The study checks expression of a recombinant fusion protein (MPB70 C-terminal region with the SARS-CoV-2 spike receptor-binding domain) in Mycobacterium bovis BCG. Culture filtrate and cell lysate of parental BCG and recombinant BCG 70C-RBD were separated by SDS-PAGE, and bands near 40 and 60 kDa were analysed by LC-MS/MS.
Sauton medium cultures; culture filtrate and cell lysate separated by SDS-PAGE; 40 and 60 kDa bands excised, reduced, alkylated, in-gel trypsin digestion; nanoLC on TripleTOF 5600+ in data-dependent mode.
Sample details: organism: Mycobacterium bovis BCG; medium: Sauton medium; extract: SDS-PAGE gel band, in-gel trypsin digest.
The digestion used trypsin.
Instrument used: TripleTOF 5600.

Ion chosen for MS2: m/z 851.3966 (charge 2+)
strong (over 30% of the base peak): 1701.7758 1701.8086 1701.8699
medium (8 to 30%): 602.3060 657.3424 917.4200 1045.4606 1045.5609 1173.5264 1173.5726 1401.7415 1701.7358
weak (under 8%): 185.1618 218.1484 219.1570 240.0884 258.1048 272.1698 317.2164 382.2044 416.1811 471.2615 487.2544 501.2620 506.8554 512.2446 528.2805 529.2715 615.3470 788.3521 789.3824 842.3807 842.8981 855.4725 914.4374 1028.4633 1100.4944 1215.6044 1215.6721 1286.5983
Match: SAEQIQQEWDTNPR (99%)
Modifications: none
Elemental formula: C71H108N22O27
Calculated mass: 1700.7754 Da
Matched intensity: 32%
Bond coverage: 8 of 13
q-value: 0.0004
Precursor neutral mass: 1700.779 Da
Interpreted peaks:
272.1698  y_2
416.1811  b_4
487.2544  y_4
501.2620  a_5
512.2446  b_5-NH3
529.2715  b_5
842.3807  parent-H2O^2
842.8981  parent-NH3^2
914.4374  b_8
917.4200  y_7
1028.4633  y_8-NH3
1045.4606  y_8
1100.4944  b_9
1173.5264  y_9
1286.5983  y_10
1701.7758  parent